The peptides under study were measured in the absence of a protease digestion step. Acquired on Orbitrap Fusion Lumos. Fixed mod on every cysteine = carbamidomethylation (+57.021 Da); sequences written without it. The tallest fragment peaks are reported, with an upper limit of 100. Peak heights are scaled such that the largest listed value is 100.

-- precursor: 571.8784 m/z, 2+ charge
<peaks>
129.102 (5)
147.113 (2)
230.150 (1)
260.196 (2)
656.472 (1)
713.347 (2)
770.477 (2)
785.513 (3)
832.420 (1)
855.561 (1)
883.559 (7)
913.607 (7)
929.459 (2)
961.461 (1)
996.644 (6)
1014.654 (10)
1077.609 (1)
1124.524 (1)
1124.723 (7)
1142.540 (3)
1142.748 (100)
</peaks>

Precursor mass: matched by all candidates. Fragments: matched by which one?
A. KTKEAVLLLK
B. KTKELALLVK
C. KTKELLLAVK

KTKEAVLLLK, option A.

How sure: almost certain, 99%
Labelled peaks:
  129.102 y1-H2O
  147.113 y1
  230.150 b2
  260.196 y2
  656.472 y6
  770.477 b7
  785.513 y7
  855.561 a8
  883.559 b8
  913.607 y8
  996.644 b9
  1014.654 y9
  1142.748 prec